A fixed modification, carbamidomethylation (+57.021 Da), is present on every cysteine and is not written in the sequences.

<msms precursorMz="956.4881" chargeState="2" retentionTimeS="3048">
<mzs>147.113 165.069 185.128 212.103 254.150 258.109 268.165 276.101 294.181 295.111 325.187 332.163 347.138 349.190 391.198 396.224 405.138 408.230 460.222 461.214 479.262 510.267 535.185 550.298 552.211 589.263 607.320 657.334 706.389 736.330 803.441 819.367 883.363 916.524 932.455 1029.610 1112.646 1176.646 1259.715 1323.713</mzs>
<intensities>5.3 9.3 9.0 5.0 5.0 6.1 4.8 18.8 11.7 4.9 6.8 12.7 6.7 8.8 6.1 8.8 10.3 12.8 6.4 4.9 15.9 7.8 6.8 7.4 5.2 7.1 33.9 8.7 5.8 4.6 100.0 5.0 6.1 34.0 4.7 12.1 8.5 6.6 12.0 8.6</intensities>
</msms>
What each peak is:
- y1 +K, 147.11
- y2 +F, 294.18
- y4 +AN, 479.26
- y5 +A, 550.30
- y6 +G, 607.32
- y7 +V, 706.39
- y8 +P, 803.44
- y9 +L, 916.52
- y10 +I, 1029.61
- y11 +M[Oxidation], 1176.65
- y12 +F, 1323.71
- b2 +LA, 185.13
- b3 +M[Oxidation], 332.16
- b4 +Q, 460.22
- b5 +E, 589.26
- b6 +F, 736.33
- b7 +M[Oxidation], 883.36
- y3-NH3, 391.20
- y11-CH4SO, 1112.65
- y12-CH4SO, 1259.72
- b3-CH4SO, 268.17
- b4-CH4SO, 396.22
- b7-CH4SO, 819.37
- b8-CH4SO, 932.46
- internal PVG, 254.15
- internal QE, 258.11
- internal M[Oxidation]Q, 276.10
- internal FM[Oxidation], 295.11
- internal PVGA, 325.19
- internal AM[Oxidation]Q, 347.14
- internal PVGAAN, 510.27
- internal M[Oxidation]QEF, 552.21
ID: LAM[Oxidation]QEFM[Oxidation]ILPVGAANFK - secure
PTMs: oxidation on M3 and oxidation on M7 | Formula: C87H138N20O24S2 | Monoisotopic mass: 1910.9634 Da | Error: -0.9 ppm | Intensity explained: 86% | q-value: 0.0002 | Source protein: phosphopyruvate hydratase (ENO1, A0A8P0PFC0) | Position in protein: 169-185

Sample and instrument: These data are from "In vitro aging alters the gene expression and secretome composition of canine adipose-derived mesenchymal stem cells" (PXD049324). The sample was prepared from Canis lupus familiaris. Conditions of this sample: strain: adipose-derived mesenchymal stem cells; material: secretome (conditioned culture medium); health: healthy donor; medium: serum-free DMEM low glucose, 48 h; extract: TCA/deoxycholate protein precipitation, trypsin digest. Protein digestion was performed with trypsin. Mass spectrometer used: Q Exactive Plus.